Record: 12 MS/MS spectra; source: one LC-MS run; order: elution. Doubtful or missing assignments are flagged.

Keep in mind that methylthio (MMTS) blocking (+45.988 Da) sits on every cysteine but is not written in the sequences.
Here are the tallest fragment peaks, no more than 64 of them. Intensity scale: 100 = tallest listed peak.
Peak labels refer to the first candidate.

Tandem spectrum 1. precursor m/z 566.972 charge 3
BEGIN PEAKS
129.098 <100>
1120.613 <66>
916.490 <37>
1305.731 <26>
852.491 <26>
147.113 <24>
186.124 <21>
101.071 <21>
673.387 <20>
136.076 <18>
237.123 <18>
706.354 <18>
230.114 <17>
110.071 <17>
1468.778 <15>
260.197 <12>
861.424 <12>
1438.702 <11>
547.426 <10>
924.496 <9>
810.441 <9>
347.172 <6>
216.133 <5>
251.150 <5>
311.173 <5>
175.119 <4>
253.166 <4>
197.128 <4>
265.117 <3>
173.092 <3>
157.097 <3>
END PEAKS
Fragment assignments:
- a(2), 101.071
- imm H, 110.071
- imm Y, 136.076
- y(1), 147.113
- internal AT, 173.092
- internal GK, 186.124
- internal PV, 197.128
- b(3), 230.114
- internal TY-CO, 237.123
- y(2), 260.197
- internal TY, 265.117
- internal PVN, 311.173
- y(6), 673.387
- y(7), 810.441
- y(8), 924.496
- y(10), 1120.613
- y(12), 1305.731
- b(14), 1438.702
- y(13), 1468.778
Suggested sequence: GATYGKPVNHGINEIK isolated at M+1 99%
Cleavages seen: 8 of 15

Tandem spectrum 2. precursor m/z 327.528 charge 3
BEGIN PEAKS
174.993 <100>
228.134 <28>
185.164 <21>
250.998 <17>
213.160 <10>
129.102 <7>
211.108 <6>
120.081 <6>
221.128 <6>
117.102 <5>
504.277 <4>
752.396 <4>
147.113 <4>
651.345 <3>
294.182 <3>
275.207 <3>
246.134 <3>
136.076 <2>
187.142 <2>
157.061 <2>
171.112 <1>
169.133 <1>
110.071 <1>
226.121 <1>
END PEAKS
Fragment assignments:
- imm F, 120.081
- y(1)-H2O, 129.102
- y(1), 147.113
- y(2), 275.207
- y(4), 504.277
- y(5), 651.345
- y(6), 752.396
Suggested sequence: IITFNDKK isolated at M+2 90%
Cleavages seen: 5 of 7

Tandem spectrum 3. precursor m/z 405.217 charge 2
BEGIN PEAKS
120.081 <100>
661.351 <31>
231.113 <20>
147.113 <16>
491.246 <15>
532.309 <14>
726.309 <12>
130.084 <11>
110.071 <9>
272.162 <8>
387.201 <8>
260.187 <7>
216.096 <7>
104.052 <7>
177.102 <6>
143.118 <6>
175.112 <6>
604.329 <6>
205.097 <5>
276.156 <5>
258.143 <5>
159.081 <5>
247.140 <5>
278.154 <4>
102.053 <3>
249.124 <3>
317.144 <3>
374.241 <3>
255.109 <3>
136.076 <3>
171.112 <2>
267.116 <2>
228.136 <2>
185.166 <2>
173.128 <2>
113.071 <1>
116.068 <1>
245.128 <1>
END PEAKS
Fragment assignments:
- imm F, 120.081
- y(1)-NH3, 130.084
- internal GL-CO, 143.118
- y(1), 147.113
- internal GL, 171.112
- a(2), 177.102
- b(2), 205.097
- internal SQ, 216.096
- y(2)-H2O, 258.143
- y(2), 276.156
- b(4)-H2O, 387.201
- y(4), 491.246
- y(5), 604.329
- y(6), 661.351
Suggested sequence: FGLSQEK isolated at M+1 99%
Cleavages seen: 5 of 6

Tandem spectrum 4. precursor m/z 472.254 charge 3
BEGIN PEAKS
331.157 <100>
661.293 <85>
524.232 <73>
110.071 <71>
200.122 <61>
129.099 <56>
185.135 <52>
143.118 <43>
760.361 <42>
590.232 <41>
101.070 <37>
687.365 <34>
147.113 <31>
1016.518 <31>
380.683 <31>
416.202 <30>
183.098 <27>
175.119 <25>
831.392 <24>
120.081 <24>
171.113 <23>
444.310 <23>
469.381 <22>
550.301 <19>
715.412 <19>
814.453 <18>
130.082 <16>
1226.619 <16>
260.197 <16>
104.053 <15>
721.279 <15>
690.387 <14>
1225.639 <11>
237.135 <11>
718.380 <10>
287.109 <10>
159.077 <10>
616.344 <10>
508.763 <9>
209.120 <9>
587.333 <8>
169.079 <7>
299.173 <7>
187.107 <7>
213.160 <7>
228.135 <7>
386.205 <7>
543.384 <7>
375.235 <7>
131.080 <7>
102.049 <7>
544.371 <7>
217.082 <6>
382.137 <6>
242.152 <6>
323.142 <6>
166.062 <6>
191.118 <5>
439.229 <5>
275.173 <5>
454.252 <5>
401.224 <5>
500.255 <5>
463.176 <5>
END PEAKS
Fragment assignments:
- imm Q, 101.070
- imm H, 110.071
- imm F, 120.081
- a(2), 143.118
- y(1), 147.113
- b(2), 171.113
- y(2), 275.173
- b(3), 299.173
- y(3)-NH3, 386.205
- y(8)-NH3++, 500.255
- y(8)++, 508.763
- y(4), 550.301
- y(5), 687.365
- y(8), 1016.518
- y(10)-H2O, 1225.639
- y(10)-NH3, 1226.619
Suggested sequence: VAQVSEIHFQQK isolated at M+1 99%
Cleavages seen: 7 of 11

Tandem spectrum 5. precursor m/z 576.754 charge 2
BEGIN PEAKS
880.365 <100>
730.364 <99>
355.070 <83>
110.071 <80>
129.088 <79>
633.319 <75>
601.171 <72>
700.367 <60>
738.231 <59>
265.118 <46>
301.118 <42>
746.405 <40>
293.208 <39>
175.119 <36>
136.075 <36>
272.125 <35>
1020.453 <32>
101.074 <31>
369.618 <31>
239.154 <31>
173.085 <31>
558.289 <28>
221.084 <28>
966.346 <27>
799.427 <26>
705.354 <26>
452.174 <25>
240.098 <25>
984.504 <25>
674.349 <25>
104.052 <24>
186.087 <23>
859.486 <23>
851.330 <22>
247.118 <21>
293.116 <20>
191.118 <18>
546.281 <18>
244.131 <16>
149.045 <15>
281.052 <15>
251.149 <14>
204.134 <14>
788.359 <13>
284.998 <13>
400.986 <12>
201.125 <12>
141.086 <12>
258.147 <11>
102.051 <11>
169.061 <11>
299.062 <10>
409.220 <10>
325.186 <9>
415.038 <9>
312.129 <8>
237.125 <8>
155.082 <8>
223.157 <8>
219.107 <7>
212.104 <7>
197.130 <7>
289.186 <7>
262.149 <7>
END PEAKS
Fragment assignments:
- imm H, 110.071
- y(1), 175.119
- y(2), 262.149
- y(3), 409.220
- y(4), 546.281
- y(5), 633.319
- y(6), 730.364
Suggested sequence: NGVCPSHFSR isolated at M+3 80% or N(deam)GVCPSHFSR isolated at M+2 15%
Either deamidation, or the instrument picked a heavier isotope.
Protein: Small ribosomal subunit protein eS19 (RPS19, A0AAD8CJZ6)

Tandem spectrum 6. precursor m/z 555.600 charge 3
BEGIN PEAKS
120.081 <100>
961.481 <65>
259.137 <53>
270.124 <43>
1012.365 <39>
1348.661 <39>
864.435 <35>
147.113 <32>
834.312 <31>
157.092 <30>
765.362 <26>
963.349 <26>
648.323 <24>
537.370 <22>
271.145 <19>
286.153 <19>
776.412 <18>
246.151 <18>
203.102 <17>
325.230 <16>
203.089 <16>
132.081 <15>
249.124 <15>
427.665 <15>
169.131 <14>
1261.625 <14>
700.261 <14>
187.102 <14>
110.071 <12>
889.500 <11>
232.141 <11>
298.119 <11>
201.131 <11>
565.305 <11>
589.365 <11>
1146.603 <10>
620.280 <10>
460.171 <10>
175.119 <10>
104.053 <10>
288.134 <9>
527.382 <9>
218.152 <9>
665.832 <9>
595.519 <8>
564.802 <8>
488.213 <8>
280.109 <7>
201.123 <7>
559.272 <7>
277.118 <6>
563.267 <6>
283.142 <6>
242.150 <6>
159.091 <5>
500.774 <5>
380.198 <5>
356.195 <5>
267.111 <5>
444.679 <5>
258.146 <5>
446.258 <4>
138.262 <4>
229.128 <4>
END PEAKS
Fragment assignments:
- y(1), 147.113
- imm W, 159.091
- y(2)-NH3, 201.123
- y(2), 218.152
- a(2), 288.134
- b(2)-H2O, 298.119
- y(7)-NH3++, 380.198
- y(4), 446.258
- internal SDEQ, 460.171
- y(9)-NH3++, 500.774
- y(10)-H2O++, 564.802
- y(10)-H2O++ 13C, 565.305
- y(6), 648.323
- y(12)-H2O++, 665.832
- y(7), 776.412
- y(8), 889.500
- y(10), 1146.603
- y(11), 1261.625
- y(12), 1348.661
Suggested sequence: EWSDEQLKSDDLAK isolated at M+1 99%
Cleavages seen: 9 of 13 | Protein: peptidylprolyl isomerase (FKBP3, A0AAD8CXZ1)

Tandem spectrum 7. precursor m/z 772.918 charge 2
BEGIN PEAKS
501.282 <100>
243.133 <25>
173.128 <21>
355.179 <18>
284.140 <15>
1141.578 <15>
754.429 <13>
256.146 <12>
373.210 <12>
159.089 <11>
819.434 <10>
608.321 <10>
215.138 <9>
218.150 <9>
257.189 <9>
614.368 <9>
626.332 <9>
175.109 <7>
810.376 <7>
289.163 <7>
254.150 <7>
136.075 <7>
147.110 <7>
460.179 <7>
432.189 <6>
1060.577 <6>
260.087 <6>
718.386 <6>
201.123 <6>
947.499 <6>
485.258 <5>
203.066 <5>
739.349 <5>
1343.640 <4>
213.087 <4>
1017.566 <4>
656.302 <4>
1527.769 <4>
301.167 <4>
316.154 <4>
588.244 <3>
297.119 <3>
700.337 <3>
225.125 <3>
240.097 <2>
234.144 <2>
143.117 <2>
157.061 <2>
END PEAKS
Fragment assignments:
- y(1), 147.110
- a(2), 215.138
- b(2)-H2O, 225.125
- y(2), 234.144
- b(2), 243.133
- b(4), 485.258
- y(7), 718.386
- y(8), 819.434
- y(9), 947.499
- y(10), 1060.577
Suggested sequence: IELELQTGNK(carb)AASK 85%
Cleavages seen: 7 of 13 | Protein: Vitellogenin (EOD39_13742, A0A662YPA3)

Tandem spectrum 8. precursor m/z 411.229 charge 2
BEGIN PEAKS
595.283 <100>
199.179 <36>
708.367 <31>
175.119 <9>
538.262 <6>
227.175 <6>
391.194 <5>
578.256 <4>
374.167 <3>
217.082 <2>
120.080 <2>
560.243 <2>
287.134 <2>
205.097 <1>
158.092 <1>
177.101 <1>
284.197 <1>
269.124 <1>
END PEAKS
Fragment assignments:
- imm F, 120.080
- y(1)-NH3, 158.092
- y(1), 175.119
- internal GF-CO, 177.101
- a(2), 199.179
- internal GF, 205.097
- internal SE, 217.082
- b(2), 227.175
- b(3), 284.197
- y(2)-NH3, 287.134
- y(3)-NH3, 374.167
- y(3), 391.194
- y(4), 538.262
- y(5)-NH3, 578.256
- y(5), 595.283
- y(6), 708.367
Suggested sequence: LLGFSER 99%
Cleavages seen: 5 of 6 | Protein: Vitellogenin-like (AOXY_G13922, A0AAD8G1Q3)

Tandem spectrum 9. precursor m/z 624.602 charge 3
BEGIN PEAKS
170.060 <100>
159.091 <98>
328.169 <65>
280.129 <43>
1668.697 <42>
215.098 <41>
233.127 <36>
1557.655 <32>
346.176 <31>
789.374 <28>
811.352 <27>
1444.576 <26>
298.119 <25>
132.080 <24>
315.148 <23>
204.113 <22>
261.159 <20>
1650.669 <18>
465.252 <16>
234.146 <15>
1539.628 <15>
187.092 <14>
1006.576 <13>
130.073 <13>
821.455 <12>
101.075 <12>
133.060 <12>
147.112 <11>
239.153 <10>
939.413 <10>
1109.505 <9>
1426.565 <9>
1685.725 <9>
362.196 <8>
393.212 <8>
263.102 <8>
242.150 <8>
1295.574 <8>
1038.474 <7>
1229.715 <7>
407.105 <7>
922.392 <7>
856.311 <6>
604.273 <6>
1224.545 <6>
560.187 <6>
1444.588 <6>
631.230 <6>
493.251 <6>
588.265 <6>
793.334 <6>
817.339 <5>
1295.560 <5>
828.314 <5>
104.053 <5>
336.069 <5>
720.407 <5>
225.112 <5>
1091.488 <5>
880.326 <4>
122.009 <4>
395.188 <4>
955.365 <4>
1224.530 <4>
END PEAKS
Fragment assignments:
- y(1), 147.112
- imm W, 159.091
- y(2), 234.146
- b(2)-NH3, 298.119
- b(2), 315.148
- internal CAD, 336.069
- internal CADA, 407.105
- y(11)-NH3++, 604.273
- b(5)-NH3, 631.230
- y(7)-H2O, 793.334
- y(7), 811.352
- y(8)-NH3, 922.392
- y(8), 939.413
- y(9), 1038.474
- y(10)-H2O, 1091.488
- y(10), 1109.505
- y(11), 1224.545
- y(12), 1295.574
- y(13)-H2O, 1426.565
- y(13), 1444.576
- y(14)-H2O, 1539.628
- y(14), 1557.655
- y(15)-NH3, 1668.697
- y(15), 1685.725
Suggested sequence: WQICADAVQPSNQESK plus a sodium ion in place of a proton (+21.982 Da), site not determined 90%
Protein: Guanylate cyclase (EOD39_8564, A0A662YZ26)

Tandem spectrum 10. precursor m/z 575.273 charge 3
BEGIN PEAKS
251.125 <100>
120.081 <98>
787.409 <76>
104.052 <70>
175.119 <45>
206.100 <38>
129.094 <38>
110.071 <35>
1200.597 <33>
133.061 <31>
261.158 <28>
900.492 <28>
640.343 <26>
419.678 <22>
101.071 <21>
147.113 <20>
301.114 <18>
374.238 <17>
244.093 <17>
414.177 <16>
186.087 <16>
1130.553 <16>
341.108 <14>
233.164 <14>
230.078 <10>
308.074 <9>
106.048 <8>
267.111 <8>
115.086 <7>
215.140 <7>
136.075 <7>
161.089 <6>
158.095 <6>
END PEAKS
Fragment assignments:
- imm Q, 101.071
- imm M, 104.052
- imm H, 110.071
- imm F, 120.081
- y(1), 147.113
- internal QG, 186.087
- internal GGD, 230.078
- internal DQ, 244.093
- a(2), 251.125
- y(2), 261.158
- internal EH, 267.111
- internal DQG, 301.114
- y(3), 374.238
- internal FEH, 414.177
- y(5), 640.343
- y(6), 787.409
- y(7), 900.492
- y(11), 1200.597
Suggested sequence: MFDQGGDAIFEHLNK isolated at M+2 99%
Cleavages seen: 7 of 14 | Protein: Complex III subunit 9 (UQCR10, A0AAD8D2T6)

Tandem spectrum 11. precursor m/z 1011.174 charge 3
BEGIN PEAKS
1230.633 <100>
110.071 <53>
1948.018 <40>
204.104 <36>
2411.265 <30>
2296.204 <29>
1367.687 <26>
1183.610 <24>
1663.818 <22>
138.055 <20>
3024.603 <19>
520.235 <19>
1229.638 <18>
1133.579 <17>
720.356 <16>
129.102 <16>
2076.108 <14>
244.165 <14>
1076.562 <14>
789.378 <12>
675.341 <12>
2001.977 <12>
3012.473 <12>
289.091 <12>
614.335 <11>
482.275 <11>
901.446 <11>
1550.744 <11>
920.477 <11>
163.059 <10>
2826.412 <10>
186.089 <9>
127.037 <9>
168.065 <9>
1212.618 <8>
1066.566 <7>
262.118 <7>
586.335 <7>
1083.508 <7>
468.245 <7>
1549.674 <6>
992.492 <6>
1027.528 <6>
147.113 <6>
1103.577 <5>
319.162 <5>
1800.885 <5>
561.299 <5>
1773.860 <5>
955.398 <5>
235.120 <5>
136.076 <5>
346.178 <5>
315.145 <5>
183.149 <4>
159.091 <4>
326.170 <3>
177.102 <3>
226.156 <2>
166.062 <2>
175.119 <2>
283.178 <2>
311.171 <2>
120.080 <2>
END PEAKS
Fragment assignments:
- imm H, 110.071
- imm F, 120.080
- y(1)-H2O, 129.102
- imm Y, 136.076
- y(1), 147.113
- a(2), 177.102
- internal KP, 226.156
- internal HP, 235.120
- b(3), 262.118
- internal PGGV, 311.171
- y(3), 319.162
- internal PEV, 326.170
- internal PEVAA, 468.245
- y(6), 520.235
- y(15)-H2O++, 675.341
- y(8), 720.356
- y(10), 920.477
- b(9), 955.398
- y(12), 1076.562
- b(10), 1083.508
- y(13), 1133.579
- y(14)-H2O, 1212.618
- y(14), 1230.633
- y(15), 1367.687
- b(15), 1550.744
- b(16), 1663.818
- b(17), 1800.885
- y(21), 1948.018
- y(22), 2076.108
- y(24), 2296.204
- y(29), 2826.412
Suggested sequence: GFGMDNLGYKPEVAAIHPGGVTVTVGGSDGK isolated at M+1 99%
Cleavages seen: 15 of 30 | Protein: WD repeat-containing protein 1 (EOD39_11474, A0A662YS60)

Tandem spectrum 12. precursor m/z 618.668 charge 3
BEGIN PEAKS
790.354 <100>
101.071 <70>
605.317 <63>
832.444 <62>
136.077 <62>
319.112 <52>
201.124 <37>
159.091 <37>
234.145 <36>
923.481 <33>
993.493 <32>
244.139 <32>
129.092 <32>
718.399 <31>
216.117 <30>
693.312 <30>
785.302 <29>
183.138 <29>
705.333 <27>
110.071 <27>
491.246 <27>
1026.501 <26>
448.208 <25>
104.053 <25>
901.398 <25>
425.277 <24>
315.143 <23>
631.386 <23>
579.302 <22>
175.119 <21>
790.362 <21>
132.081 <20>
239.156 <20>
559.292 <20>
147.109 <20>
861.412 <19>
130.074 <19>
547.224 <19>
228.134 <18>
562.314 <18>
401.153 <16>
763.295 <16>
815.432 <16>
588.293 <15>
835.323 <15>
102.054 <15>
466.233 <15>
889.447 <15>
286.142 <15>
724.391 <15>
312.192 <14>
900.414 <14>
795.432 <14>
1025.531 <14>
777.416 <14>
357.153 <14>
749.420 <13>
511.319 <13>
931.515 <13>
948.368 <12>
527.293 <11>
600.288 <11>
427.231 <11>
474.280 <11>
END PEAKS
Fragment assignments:
- imm Q, 101.071
- imm M, 104.053
- y(1), 175.119
- b(3), 312.192
- b(4), 425.277
- y(3), 474.280
- y(4)-NH3, 588.293
- y(4), 605.317
- y(5), 718.399
- b(7), 724.391
- b(8)-H2O, 777.416
- b(8), 795.432
- y(6)-NH3, 815.432
- y(6), 832.444
- b(9), 923.481
- y(7), 931.515
Suggested sequence: TPLLPDSAQVNIMK(carb)QR 45% or TPILPDSAQVNIMK(carb)QR 45%
I/L variants: identical fragment masses.

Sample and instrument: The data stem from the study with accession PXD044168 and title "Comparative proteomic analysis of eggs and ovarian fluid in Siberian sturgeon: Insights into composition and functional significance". The sample was prepared from Acipenser baerii. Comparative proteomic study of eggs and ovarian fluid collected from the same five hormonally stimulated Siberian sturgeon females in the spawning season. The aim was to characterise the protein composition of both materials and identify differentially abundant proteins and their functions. Egg proteins extracted in urea/CHAPS lysis buffer; FASP digestion with TCEP/MMTS and trypsin; Evosep One 88 min gradient on C18 AQ column; Orbitrap Exploris 480 data-dependent acquisition, top 40, HCD NCE 30%. Peptides were produced with trypsin as the protease. The instrument was Orbitrap Exploris 480.